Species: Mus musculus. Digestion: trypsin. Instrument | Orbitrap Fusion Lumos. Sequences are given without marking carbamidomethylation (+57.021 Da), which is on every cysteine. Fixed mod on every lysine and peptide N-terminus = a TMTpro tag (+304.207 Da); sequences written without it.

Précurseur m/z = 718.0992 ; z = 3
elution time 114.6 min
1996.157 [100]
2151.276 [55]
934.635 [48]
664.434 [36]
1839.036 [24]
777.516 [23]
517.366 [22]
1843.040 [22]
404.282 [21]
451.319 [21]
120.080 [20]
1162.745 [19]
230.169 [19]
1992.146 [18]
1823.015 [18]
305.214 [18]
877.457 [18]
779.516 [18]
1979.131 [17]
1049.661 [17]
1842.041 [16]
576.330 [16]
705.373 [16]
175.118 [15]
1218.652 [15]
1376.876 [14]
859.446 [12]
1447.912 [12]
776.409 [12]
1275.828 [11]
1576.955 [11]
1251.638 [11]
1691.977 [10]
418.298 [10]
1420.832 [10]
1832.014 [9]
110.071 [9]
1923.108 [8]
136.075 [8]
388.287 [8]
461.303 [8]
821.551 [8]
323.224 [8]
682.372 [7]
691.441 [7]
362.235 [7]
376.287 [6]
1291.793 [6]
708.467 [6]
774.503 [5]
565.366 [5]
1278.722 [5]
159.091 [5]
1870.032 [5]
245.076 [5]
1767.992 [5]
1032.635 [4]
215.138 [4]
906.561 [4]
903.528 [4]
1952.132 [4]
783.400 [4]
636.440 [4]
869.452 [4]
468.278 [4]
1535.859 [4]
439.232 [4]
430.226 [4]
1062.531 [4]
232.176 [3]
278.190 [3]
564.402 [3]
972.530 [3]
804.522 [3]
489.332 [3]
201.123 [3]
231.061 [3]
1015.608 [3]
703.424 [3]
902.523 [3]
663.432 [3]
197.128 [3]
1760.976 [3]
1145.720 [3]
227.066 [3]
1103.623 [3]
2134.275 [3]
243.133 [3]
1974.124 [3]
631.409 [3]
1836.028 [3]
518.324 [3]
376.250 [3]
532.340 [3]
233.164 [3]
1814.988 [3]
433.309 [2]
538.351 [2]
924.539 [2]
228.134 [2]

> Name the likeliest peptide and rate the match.
GVDEATIIDILTKR (99%)

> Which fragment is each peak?
y1 at 175.118 | whole tag at 305.214 | b1 at 362.235 | a2 at 433.309 | b2 at 461.303 | b3 at 576.330 | y3-NH3 at 691.441 | b4 at 705.373 | y3 at 708.467 | b5 at 776.409 | y4-NH3 at 804.522 | y4 at 821.551 | b6-H2O at 859.446 | b6 at 877.457 | y5 at 934.635 | b7-H2O at 972.530 | y6-NH3 at 1032.635 | y6 at 1049.661 | b8 at 1103.623 | y7-NH3 at 1145.720 | y7 at 1162.745 | b9 at 1218.652 | y8 at 1275.828 | y9 at 1376.876 | y10 at 1447.912 | y11 at 1576.955 | y12 at 1691.977

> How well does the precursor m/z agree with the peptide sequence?
The expected m/z is 718.0993, making the error -0.1 ppm.

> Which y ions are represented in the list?
y1, y3, y4, y5, y6, y7, y8, y9, y10, y11 and y12.

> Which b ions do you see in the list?
b1, b2, b3, b4, b5, b6, b8 and b9.

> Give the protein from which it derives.
Annexin A1 (Anxa1, P10107), residues 59 to 72.